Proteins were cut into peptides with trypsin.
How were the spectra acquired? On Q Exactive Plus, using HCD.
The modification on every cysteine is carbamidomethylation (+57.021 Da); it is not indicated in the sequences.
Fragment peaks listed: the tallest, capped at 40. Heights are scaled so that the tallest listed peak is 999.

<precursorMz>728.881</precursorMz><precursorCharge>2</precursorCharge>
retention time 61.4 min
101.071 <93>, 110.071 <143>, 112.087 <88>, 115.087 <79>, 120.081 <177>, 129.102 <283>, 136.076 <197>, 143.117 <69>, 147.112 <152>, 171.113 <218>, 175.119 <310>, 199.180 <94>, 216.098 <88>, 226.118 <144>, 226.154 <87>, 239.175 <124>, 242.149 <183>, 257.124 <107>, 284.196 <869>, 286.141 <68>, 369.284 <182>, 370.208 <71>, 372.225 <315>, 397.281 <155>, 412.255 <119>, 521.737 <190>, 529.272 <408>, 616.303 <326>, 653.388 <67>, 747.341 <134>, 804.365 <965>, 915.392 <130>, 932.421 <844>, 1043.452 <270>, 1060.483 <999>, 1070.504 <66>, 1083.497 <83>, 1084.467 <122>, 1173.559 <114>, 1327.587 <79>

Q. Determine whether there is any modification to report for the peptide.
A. The answer is no.

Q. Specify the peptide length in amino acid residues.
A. Length: 13 residues.

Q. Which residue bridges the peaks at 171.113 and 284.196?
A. The match is leucine or isoleucine (L/I): gap 113.083, residue mass 113.084.

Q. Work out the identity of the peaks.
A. 101.071 = imm Q; 112.087 = imm R-NH3; 143.117 = a2; 171.113 = b2; 175.119 = y1; 226.118 = internal PQ; 242.149 = internal IQ; 257.124 = internal QQ; 284.196 = b3; 369.284 = a4; 370.208 = internal IQQ; 397.281 = b4; 412.255 = internal GLIQ; 521.737 = y9-H2O²⁺; 529.272 = y4; 616.303 = y5; 653.388 = b6; 747.341 = y6; 804.365 = y7; 915.392 = y8-NH3; 932.421 = y8; 1043.452 = y9-NH3; 1060.483 = y9; 1173.559 = y10

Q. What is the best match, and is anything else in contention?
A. IGLIQQGMSPQER (prob. 0.99)